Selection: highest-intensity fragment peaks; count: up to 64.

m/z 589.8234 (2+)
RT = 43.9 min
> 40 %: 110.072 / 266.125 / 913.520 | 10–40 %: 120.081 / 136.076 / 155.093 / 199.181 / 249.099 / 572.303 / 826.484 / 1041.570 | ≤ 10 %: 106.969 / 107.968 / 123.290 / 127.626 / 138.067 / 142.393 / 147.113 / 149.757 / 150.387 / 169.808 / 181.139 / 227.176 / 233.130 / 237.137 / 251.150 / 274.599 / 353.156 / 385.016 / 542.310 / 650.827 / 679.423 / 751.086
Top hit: HQSFGAAVLSR[Label:13C(6)], probability 99%
Error: +2.0 ppm
Matched intensity: 60%
From protein: Rho guanine nucleotide exchange factor 16 (ARHGEF16, Q5VV41)
Taxon: Homo sapiens
Fragment matches:
181.139  y1 +R[Label:13C(6)]
679.423  y7
826.484  y8 +F
913.520  y9 +S
1041.570  y10 +Q
266.125  b2 +HQ
353.156  b3 +S
249.099  b2-NH3
110.072  imm(H)
120.081  imm(F)

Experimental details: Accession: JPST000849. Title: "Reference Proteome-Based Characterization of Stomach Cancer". Species of origin: Homo sapiens. Digestion of the proteins employed trypsin. Tandem mass spectra were obtained on Q Exactive by means of HCD fragmentation.